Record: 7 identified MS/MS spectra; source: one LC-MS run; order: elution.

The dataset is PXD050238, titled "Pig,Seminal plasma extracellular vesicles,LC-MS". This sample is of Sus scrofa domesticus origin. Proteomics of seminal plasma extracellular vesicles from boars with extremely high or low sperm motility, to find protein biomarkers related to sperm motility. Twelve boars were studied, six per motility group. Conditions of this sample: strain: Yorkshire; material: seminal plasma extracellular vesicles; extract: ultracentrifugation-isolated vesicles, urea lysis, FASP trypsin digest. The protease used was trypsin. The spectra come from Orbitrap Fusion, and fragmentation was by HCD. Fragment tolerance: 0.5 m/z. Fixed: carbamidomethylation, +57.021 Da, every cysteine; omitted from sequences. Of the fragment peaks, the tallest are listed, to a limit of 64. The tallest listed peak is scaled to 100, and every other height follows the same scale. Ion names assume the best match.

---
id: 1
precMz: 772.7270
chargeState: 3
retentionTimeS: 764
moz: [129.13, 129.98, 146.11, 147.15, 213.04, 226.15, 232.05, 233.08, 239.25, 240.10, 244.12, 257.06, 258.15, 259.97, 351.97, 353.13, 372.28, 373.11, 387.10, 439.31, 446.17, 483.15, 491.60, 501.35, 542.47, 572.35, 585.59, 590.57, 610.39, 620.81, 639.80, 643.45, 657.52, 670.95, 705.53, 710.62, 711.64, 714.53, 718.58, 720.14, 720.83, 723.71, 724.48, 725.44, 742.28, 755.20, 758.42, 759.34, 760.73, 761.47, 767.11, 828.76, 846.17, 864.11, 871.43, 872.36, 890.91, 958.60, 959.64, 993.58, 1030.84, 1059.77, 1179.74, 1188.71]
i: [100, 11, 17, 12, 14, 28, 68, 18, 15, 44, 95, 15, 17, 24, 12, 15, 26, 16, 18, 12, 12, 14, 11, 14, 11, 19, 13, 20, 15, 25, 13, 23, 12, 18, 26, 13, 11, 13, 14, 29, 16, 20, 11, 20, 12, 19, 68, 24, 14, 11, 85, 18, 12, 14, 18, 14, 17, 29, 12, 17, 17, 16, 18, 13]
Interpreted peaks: 244.12 = y2 +PK | 372.28 = y3 +K | 501.35 = y4 +E | 572.35 = y5 +A | 643.45 = y6 +A | 758.42 = y7 +D | 871.43 = y8 +I | 958.60 = y9 +S | 1059.77 = y10 +T | 1188.71 = y11 +E | 1030.84 = y18^2 | 257.06 = b2 +QQ | 742.28 = b6 | 129.13 = y1-18 | 226.15 = y2-18 | 240.10 = b2-17 | 353.13 = b3-17 | 610.39 = b5-17 | 725.44 = b6-17 | 670.95 = b11-18^2 | 864.11 = b15-18^2 | 723.71 = b12^2 or y13^2 | 767.11 = prec-18^3 | 759.34 = y7 isotope | 959.64 = y9 isotope
Proposed peptide: QQIKEN[Deamidated]KEEETSIDAAEKPK, highly likely, 95%
Measured neutral mass: 2315.159 Da

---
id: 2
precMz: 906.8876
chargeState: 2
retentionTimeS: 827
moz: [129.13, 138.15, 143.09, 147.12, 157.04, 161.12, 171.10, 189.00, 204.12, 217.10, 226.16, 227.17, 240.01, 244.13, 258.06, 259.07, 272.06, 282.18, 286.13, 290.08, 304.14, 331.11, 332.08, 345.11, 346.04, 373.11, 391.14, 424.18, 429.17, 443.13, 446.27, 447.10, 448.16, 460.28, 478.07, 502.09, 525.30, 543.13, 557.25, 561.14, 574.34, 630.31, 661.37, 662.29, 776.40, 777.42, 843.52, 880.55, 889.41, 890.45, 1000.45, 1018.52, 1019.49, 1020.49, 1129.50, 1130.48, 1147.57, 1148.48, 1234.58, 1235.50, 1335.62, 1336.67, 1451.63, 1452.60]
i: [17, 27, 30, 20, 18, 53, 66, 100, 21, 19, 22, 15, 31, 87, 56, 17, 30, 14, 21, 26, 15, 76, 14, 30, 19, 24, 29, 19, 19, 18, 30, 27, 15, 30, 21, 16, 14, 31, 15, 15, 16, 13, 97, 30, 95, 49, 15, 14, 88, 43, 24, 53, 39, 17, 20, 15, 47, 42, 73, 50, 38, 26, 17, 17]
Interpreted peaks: 147.12 = y1 +K | 244.13 = y2 +P | 331.11 = y3 +S | 446.27 = y4 +D | 574.34 = y5 +Q | 661.37 = y6 +S | 776.40 = y7 +N[Deamidated] | 889.41 = y8 +L | 1018.52 = y9 +E | 1147.57 = y10 +E | 1234.58 = y11 +S | 1335.62 = y12 +T | 189.00 = b2 +ST | 478.07 = b5 +SSD | 129.13 = y1-18 | 226.16 = y2-18 | 429.17 = y4-17 | 557.25 = y5-17 | 1000.45 = y9-18 | 1129.50 = y10-18 | 171.10 = b2-18 | 258.06 = b3-18 | 345.11 = b4-18 | 460.28 = b5-18 | 161.12 = a2 | 662.29 = y6 isotope | 777.42 = y7 isotope | 890.45 = y8 isotope | 1019.49 = y9 isotope | 1148.48 = y10 isotope | 1235.50 = y11 isotope | 1336.67 = y12 isotope
Proposed peptide: STSSDTSEELN[Deamidated]SQDSPK, highly likely, 95%
Measured neutral mass: 1811.761 Da

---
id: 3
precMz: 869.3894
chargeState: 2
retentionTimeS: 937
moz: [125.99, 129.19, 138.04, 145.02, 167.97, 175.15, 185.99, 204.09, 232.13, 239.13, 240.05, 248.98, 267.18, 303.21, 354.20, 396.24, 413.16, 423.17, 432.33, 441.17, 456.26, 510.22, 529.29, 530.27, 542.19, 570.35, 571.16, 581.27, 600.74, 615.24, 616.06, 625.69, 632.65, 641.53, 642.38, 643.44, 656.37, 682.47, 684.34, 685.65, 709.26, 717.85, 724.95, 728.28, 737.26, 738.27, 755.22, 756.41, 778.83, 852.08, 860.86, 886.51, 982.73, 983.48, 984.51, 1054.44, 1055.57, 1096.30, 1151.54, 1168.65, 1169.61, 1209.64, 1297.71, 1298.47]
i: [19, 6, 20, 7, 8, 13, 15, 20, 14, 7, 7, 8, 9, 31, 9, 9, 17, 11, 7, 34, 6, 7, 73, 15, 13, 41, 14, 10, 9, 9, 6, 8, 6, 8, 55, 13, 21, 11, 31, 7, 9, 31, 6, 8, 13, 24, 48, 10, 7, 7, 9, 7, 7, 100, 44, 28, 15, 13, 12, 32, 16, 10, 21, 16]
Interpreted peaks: 232.13 = y2 +GR | 303.21 = y3 +A | 432.33 = y4 +E | 529.29 = y5 +P | 642.38 = y6 +I | 886.51 = y8 +EN[Deamidated] | 983.48 = y9 +P | 1054.44 = y10 +A | 1168.65 = y11 +N | 1297.71 = y12 +E | 717.85 = y13^2 +H | 441.17 = b4 | 570.35 = b5 +E | 684.34 = b6 +N | 755.22 = b7 +A | 1096.30 = b10 +PEN[Deamidated] | 1209.64 = b11 +I | 1151.54 = y11-17 | 423.17 = b4-18 | 737.26 = b7-18 | 738.27 = b7-17 | 413.16 = a4 | 542.19 = a5 | 656.37 = a6 | 175.15 = y1 or b2 | 530.27 = y5 isotope | 571.16 = b5 isotope | 643.44 = y6 isotope | 756.41 = b7 isotope | 984.51 = y9 isotope | 1055.57 = y10 isotope | 1169.61 = y11 isotope
Proposed peptide: SSEHENAPEN[Deamidated]IPEAGR, almost certain, 98%
Species: Sus scrofa
Measured neutral mass: 1736.764 Da

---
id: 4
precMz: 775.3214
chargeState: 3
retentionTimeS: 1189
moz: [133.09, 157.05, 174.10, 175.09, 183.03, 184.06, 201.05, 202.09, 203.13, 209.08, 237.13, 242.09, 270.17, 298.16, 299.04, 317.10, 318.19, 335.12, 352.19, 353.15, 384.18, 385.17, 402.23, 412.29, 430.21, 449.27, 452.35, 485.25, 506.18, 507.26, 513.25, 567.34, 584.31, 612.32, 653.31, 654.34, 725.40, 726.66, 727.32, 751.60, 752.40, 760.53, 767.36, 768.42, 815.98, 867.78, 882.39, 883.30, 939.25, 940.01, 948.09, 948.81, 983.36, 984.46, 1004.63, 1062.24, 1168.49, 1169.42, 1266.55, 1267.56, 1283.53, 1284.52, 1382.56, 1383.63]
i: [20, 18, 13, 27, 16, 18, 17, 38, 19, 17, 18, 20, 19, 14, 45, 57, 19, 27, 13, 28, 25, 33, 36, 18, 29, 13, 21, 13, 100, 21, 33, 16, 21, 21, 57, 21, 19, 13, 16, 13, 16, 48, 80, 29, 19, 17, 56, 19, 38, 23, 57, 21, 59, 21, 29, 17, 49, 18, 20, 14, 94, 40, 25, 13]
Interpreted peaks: 175.09 = y1 +R | 335.12 = y2 +C | 449.27 = y3 +N | 506.18 = y4 +G | 653.31 = y5 +F | 767.36 = y6 +N | 384.18 = y6^2 | 882.39 = y7 +D | 983.36 = y8 +T | 1168.49 = y10 +GQ | 1283.53 = y11 +N[Deamidated] | 1382.56 = y12 +V | 760.53 = y13^2 +H | 867.78 = y15^2 +SQ | 948.09 = y16^2 +C | 1004.63 = y17^2 +L | 1062.24 = y18^2 +D | 202.09 = b3 +GGS | 317.10 = b4 +D | 430.21 = b5 +L | 157.05 = y1-18 | 184.06 = b3-18 | 299.04 = b4-18 | 174.10 = a3 | 402.23 = a5 | 507.26 = y4 isotope | 654.34 = y5 isotope | 768.42 = y6 isotope | 883.30 = y7 isotope | 984.46 = y8 isotope | 1169.42 = y10 isotope | 1284.52 = y11 isotope | 1383.63 = y12 isotope
Proposed peptide: GGSDLCSQHVN[Deamidated]GQTDNFGNCR, highly likely, 95%
Measured neutral mass: 2322.942 Da

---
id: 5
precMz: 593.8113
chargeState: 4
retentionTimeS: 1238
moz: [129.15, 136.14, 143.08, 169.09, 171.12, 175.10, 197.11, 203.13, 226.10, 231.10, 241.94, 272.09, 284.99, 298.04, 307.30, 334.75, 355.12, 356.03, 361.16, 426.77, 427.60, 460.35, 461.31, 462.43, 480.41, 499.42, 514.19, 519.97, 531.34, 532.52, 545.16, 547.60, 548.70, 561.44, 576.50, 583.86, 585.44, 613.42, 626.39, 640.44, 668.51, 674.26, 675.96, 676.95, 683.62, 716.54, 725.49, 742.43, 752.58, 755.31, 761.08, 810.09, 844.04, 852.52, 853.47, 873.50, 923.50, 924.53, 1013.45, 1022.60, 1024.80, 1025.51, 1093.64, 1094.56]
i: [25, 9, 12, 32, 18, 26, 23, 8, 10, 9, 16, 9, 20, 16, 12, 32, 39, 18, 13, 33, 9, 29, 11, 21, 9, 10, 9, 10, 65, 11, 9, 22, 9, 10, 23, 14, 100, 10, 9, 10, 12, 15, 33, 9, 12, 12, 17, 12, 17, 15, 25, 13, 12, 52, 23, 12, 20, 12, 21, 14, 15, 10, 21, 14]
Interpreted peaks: 175.10 = y1 +R | 361.16 = y3 +VS | 460.35 = y4 +V | 531.34 = y5 +A | 668.51 = y6 +H | 334.75 = y6^2 | 755.31 = y7 +S | 852.52 = y8 +P | 426.77 = y8^2 | 923.50 = y9 +A | 462.43 = y9^2 | 1022.60 = y10 +V | 1093.64 = y11 +A | 547.60 = y11^2 | 810.09 = y15^2 | 1024.80 = y19^2 | 226.10 = b2 +KP | 626.39 = b6 | 583.86 = b10^2 | 640.44 = b11^2 +L | 675.96 = b12^2 +A | 725.49 = b13^2 +V | 761.08 = b14^2 +A | 844.04 = b16-18^2 | 716.54 = b13-18^2 or y20^3 | 461.31 = y4 isotope | 532.52 = y5 isotope | 853.47 = y8 isotope | 924.53 = y9 isotope | 1094.56 = y11 isotope
Proposed peptide: KPVTEAQN[Deamidated]CHLAVAPSHAVVSR, highly likely, 95%
Measured neutral mass: 2371.216 Da

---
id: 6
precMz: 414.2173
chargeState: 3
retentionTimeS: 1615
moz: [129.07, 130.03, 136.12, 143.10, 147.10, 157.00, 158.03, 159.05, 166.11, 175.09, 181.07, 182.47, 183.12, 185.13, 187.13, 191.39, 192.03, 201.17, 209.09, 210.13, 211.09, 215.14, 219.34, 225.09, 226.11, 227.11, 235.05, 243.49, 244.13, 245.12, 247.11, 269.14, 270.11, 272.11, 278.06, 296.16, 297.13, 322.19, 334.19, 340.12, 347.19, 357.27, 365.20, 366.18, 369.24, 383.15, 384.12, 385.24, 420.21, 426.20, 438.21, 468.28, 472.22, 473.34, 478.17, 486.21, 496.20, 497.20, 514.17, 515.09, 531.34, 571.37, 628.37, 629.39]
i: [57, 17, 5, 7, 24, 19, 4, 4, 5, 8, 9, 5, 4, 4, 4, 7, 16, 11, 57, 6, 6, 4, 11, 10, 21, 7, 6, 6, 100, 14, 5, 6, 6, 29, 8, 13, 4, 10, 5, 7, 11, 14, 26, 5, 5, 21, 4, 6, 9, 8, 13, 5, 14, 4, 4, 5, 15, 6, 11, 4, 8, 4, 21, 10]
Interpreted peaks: 147.10 = y1 +K | 244.13 = y2 +P | 357.27 = y3 +L | 472.22 = y4 +N[Deamidated] | 571.37 = y5 +V | 628.37 = y6 +G | 209.09 = b2 +AH | 296.16 = b3 +S | 383.15 = b4 +S | 514.17 = b5 +M | 129.07 = y1-18 | 226.11 = y2-18 | 278.06 = b3-18 | 365.20 = b4-18 | 496.20 = b5-18 | 181.07 = a2 | 192.03 = b4^2 or b2-17 | 366.18 = b4-18 isotope | 384.12 = b4 isotope | 497.20 = b5-18 isotope | 515.09 = b5 isotope | 629.39 = y6 isotope
Proposed peptide: AHSSMVGVN[Deamidated]LPK, almost certain, 99%
Measured neutral mass: 1239.630 Da

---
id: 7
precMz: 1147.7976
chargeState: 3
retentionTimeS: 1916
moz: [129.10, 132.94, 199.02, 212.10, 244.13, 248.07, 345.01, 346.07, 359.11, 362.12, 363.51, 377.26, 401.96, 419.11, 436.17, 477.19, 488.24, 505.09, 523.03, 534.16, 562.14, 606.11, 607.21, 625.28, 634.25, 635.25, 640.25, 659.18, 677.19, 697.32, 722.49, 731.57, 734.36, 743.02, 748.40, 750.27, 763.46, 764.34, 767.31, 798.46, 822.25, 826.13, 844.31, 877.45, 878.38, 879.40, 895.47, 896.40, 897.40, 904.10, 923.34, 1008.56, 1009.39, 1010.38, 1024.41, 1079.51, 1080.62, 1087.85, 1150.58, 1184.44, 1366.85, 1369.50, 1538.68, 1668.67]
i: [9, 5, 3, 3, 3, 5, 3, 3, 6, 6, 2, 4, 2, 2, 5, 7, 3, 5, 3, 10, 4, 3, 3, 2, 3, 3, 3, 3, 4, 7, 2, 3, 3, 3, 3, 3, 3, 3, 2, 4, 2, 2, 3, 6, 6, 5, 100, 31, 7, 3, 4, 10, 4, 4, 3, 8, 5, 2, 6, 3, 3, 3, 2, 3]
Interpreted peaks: 362.12 = y3 +TNK | 477.19 = y4 +D | 640.25 = y5 +Y | 697.32 = y6 +G | 798.46 = y7 +T | 895.47 = y8 +P | 1008.56 = y9 +I | 1079.51 = y10 +A | 1150.58 = y11 +A | 634.25 = b5 | 923.34 = b7 +EC | 1024.41 = b8 +T | 1184.44 = b9 +C | 1369.50 = b11 +GQ | 1668.67 = b14 +N[Deamidated]AI | 129.10 = y1-18 | 877.45 = y8-18 | 212.10 = b2-18 | 488.24 = b4-17 | 896.40 = y8 isotope | 1009.39 = y9 isotope | 1080.62 = y10 isotope
Proposed peptide: TKDCEECTCGQN[Deamidated]AISCCN[Deamidated]TAAIPTGYDTNK, highly likely, 90%
Species: Sus scrofa
Measured neutral mass: 3440.371 Da